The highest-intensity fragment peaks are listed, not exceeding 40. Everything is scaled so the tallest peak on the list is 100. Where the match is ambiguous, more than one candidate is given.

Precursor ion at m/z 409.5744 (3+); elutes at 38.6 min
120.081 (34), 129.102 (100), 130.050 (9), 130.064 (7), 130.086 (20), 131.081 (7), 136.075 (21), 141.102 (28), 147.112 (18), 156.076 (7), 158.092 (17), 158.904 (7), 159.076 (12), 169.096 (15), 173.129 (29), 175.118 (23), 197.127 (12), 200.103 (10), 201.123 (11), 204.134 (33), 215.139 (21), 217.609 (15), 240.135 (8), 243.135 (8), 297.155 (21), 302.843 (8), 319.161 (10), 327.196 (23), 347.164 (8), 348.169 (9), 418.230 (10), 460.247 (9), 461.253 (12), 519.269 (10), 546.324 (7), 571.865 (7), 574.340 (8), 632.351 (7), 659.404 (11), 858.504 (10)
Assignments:
m/z 147.11: y1
m/z 204.13: y2
m/z 319.16: y3
m/z 418.23: y4
m/z 546.32: y5
m/z 659.40: y6
m/z 858.50: y8
m/z 159.08: b2
m/z 129.10: y1-H2O
m/z 130.09: y1-NH3
m/z 131.08: a2
m/z 297.16: PAQ internal
Likeliest peptide: ASLPAQLKVDGK
Assignment confidence: 99%
PTMs: none
Molecular formula: C54H95N15O17
Calculated monoisotopic mass: 1225.7030 Da
Error: -1.4 ppm
Explained intensity: 41%
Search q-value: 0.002
Measured neutral mass: 1225.701 Da

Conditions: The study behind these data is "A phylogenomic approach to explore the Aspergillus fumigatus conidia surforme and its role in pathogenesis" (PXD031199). Trypsin shaving of the conidial surface of four Aspergillus species (A. fumigatus, A. fischeri, A. oerlinghausenensis, A. lentulus) in resting and swollen (4 h germinated) conidia. The aim is to find surface proteins unique to A. fumigatus. Three biological replicates per species. Protease used: trypsin. Data acquired on Q Exactive HF.